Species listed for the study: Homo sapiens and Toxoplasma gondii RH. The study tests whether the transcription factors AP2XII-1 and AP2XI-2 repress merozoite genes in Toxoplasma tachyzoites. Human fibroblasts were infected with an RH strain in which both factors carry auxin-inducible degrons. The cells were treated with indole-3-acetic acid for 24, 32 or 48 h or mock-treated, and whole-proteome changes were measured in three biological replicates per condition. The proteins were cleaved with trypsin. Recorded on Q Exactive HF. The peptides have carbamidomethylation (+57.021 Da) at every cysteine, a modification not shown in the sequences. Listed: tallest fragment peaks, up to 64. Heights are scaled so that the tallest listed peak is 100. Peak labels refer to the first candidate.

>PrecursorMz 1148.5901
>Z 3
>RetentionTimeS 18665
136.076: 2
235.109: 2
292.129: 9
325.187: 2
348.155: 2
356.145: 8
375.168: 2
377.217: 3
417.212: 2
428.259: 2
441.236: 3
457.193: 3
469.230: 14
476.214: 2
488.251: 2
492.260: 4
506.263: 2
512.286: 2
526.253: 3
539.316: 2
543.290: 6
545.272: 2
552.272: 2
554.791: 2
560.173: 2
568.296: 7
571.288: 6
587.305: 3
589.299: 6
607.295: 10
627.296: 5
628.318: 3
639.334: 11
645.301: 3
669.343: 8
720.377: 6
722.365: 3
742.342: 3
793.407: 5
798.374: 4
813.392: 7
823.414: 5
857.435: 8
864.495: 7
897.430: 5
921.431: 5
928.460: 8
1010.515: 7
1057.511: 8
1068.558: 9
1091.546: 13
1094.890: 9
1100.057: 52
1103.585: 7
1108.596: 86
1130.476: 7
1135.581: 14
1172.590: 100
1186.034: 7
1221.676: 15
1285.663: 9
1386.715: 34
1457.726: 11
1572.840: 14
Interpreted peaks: {"imm(Y)": 136.076, "b2": 235.109, "b3": 292.129, "internal PEE": 356.145, "y4-CH4SO": 428.259, "internal TPEE": 457.193, "internal PEEI": 469.230, "b5-H2O": 488.251, "y4": 492.260, "b5": 506.263, "y5-CH4SO": 543.290, "internal PEEIV": 568.296, "b6-H2O": 589.299, "y5": 607.295, "internal PEEIVA": 639.334, "y6": 720.377, "y7": 857.435, "y8": 928.460, "b10-H2O": 1057.511, "y20-NH3 2+": 1091.546, "y20 2+": 1100.057, "y10-CH4SO": 1108.596, "y21 2+": 1135.581, "y10": 1172.590, "y11-CH4SO": 1221.676, "y11": 1285.663, "y12": 1386.715}
Candidates:
#1 AYGLTTPEEIVAPSLMAQNATLPFAHIDM(ox)LGR (highly likely, 90%)
Formula: C153H243N39O47S2; Intensity explained: 72%; Backbone bonds with an ion: 13 of 31; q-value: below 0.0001; Precursor neutral mass: 3442.748 Da